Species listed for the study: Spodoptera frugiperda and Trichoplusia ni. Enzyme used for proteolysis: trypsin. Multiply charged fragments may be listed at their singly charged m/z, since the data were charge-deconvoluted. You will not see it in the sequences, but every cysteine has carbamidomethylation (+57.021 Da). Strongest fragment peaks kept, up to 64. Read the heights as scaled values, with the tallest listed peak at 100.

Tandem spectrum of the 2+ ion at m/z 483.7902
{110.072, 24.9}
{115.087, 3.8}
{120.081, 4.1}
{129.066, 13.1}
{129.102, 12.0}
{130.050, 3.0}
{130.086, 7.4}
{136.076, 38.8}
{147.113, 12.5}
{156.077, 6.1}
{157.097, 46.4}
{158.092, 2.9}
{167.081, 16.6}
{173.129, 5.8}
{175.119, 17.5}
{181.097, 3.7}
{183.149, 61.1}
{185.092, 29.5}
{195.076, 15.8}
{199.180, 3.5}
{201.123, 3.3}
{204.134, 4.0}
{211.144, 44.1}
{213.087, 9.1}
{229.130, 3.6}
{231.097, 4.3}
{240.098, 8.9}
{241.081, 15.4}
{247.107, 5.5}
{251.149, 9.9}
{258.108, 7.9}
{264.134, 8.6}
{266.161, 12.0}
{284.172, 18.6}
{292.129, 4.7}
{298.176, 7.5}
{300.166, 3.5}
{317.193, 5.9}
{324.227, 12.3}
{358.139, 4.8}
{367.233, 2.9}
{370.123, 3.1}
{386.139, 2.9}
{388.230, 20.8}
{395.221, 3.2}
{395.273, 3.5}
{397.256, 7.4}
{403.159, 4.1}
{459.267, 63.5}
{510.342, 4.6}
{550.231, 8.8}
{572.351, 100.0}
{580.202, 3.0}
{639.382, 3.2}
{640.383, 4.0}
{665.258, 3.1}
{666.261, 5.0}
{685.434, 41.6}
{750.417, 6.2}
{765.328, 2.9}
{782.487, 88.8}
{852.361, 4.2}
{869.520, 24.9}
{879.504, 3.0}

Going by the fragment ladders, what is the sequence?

The precursor is at m/z 483.7902, its charge is 2+, and its neutral mass is 965.566 Da.

Stepping through the y ions from the C-terminus, beginning from water plus a proton (19.018):
y1 175.119: +156.101 = R
y3 317.193: +142.074 = maybe A + A
y4 388.230: +71.037 = A
y5 459.267: +71.037 = A
y6 572.351: +113.084 = L/I
y7 685.434: +113.083 = L/I
y8 782.487: +97.053 = P
y9 869.520: +87.033 = S
Remainder from the last y ion to MH+: 97.05 = P

Partial sequence: PSPLLAA<142.074>R. Mass does not tell L from I, so L stands for either.

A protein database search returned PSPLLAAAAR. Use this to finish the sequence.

AA weighs 142.074, for the gap of 142.074.
Its calculated mass is 965.566 Da, and the precursor gives 965.566.

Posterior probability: 0.99
Fragment annotation:
- a2, 157.097
- y1-NH3, 158.092
- b2-H2O, 167.081
- y1, 175.119
- PL-CO internal, 183.149
- b2, 185.092
- PL internal, 211.144
- y2-NH3, 229.130
- b3-H2O, 264.134
- SPL internal, 298.176
- y3-NH3, 300.166
- y3, 317.193
- PLL internal, 324.227
- y4, 388.230
- y5, 459.267
- y6, 572.351
- y7, 685.434
- y8, 782.487
- y9, 869.520